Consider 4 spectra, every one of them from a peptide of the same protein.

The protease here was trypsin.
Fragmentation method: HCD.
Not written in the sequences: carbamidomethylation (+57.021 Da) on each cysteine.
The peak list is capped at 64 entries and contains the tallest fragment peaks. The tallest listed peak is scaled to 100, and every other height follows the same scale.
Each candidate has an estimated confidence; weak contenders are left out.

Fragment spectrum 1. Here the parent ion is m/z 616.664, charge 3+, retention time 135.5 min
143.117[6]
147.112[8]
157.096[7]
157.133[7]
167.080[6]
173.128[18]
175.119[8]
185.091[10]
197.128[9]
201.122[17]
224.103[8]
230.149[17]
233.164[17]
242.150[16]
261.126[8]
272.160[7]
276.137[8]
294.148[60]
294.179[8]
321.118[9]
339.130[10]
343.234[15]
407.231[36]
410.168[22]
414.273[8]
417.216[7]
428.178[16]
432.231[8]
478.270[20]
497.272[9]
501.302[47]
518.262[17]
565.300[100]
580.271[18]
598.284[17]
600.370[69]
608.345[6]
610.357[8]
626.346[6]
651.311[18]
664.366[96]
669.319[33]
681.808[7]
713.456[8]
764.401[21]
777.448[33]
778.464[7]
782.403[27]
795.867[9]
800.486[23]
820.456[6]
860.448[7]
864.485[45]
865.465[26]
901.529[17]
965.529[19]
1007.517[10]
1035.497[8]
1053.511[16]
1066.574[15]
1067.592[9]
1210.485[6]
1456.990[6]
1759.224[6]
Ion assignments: y1 at 147.11, y2 at 294.15, y3 at 407.23, y4 at 478.27, y5 at 565.30, y6 at 664.37, y7 at 777.45, y8 at 864.49, y9 at 965.53, y10 at 1066.57, b5 at 428.18, b7 at 598.28, b8 at 669.32, b9 at 782.40, y2-CH4SO at 230.15, y2-H2O at 276.14, y3-CH4SO at 343.23, y4-CH4SO at 414.27, y5-CH4SO at 501.30, y6-CH4SO at 600.37, y7-CH4SO at 713.46, y8-CH4SO at 800.49, y9-CH4SO at 901.53, b4-H2O at 339.13, b5-H2O at 410.17, b7-H2O at 580.27, b8-H2O at 651.31, b9-H2O at 764.40, b12-H2O at 1053.51, internal PS-CO at 157.10, internal PS-H2O at 167.08, internal SI-CO at 173.13, internal PS at 185.09, internal SI at 201.12, internal AGI at 242.15, internal IM(+15.99) at 261.13, internal SAI at 272.16, internal PSAGIA at 497.27
Top hit: DGPSAGIALTTSIVSAIM(+15.99)K
Chance of being right: 0.99

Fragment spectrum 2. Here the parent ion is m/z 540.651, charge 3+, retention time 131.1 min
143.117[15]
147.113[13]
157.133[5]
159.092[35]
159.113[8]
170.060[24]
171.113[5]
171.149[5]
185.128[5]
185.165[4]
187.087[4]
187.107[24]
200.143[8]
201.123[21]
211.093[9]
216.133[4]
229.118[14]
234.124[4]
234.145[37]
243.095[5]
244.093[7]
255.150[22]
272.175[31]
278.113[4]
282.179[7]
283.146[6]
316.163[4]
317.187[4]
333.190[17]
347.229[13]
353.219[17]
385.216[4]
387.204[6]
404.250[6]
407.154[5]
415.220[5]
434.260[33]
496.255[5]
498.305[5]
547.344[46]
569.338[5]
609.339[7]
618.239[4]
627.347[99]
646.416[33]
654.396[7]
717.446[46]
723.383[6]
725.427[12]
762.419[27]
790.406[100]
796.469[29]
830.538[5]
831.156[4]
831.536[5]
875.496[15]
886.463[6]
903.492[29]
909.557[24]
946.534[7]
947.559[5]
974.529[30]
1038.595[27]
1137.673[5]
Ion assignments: y1 at 147.11, y2 at 234.15, y3 at 347.23, y4 at 434.26, y5 at 547.34, y6 at 646.42, y7 at 717.45, y8 at 830.54, b3 at 385.22, b4 at 498.31, b5 at 627.35, b6 at 790.41, b7 at 903.49, b8 at 974.53, y2-H2O at 216.13, b5-H2O at 609.34, b7-NH3 at 886.46, a6 at 762.42, a7 at 875.50, a8 at 946.53, internal AV-CO at 143.12, internal LA-CO at 157.13, internal AV at 171.11, internal LA at 185.13, internal LS at 201.12
Top hit: DRILEYLAVLSISK
Chance of being right: 0.99

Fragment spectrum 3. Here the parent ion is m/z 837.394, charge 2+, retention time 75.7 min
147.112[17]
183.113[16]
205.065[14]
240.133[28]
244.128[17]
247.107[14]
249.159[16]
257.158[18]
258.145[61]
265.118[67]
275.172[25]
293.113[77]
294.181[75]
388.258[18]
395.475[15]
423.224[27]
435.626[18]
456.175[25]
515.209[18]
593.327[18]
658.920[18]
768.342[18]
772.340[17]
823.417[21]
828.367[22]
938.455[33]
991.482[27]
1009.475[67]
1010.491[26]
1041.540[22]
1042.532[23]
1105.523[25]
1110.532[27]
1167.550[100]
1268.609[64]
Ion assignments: y1 at 147.11, y2 at 275.17, y3 at 388.26, y8 at 991.48, y9 at 1105.52, b2 at 293.11, b3 at 456.18, y2-H2O at 257.16, y2-NH3 at 258.15, a2 at 265.12
Top hit: EYYLNEQM(+15.99)QAIQK
Chance of being right: 0.95
Probable second peptide in the scan: LSGM(+15.99)TGTADTEAVEFK, charge 2, m/z 836.89; its peaks: y2 at 294.18, y3 at 423.22, y5 at 593.33, y7 at 823.42, y9 at 1009.48, y10 at 1110.53, y11 at 1167.55

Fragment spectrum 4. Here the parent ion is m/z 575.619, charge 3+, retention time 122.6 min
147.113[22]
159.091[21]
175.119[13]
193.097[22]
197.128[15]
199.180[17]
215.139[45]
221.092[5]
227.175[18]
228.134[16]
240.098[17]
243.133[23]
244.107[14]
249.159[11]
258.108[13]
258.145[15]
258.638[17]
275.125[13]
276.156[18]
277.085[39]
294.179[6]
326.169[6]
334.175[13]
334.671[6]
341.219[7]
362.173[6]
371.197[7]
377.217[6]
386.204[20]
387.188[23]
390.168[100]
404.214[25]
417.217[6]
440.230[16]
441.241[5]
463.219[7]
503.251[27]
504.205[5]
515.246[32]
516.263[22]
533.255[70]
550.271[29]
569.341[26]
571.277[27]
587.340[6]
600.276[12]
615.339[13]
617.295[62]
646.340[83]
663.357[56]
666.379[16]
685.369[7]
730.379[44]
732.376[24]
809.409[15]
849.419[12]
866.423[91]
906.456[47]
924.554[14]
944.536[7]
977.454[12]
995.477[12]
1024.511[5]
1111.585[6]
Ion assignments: y1 at 147.11, y2 at 276.16, y3 at 404.21, y4 at 533.26, y5 at 646.34, y6 at 809.41, y7 at 866.42, y8 at 995.48, b2 at 277.09, b3 at 390.17, b4 at 503.25, b5 at 617.30, b6 at 730.38, y2-H2O at 258.15, y3-H2O at 386.20, y3-NH3 at 387.19, y4-H2O at 515.25, y8-H2O at 977.45, b3-CH4SO at 326.17, b5-NH3 at 600.28, b6-CH4SO at 666.38, a3 at 362.17, internal GY-CO at 193.10, internal II-CO at 199.18, internal EI-CO at 215.14, internal GY at 221.09, internal II at 227.18, internal IN at 228.13, internal EQ-H2O at 240.10, internal EI at 243.13, internal EQ at 258.11, internal GYI at 334.18, internal IIN at 341.22, internal LEGY at 463.22
Top hit: M(+15.99)EIINLEGYIEQEK
Chance of being right: 0.99

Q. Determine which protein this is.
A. Lon protease (lon, A0A161PEK6, Bdellovibrio bacteriovorus).

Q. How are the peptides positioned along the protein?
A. EYYLNEQMQAIQK (225-237), DRILEYLAVLSISK (330-343), MEIINLEGYIEQEK (484-497), DGPSAGIALTTSIVSAIMK (707-725).

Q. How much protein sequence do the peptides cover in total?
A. covered=60; length=834 residues; coverage=7%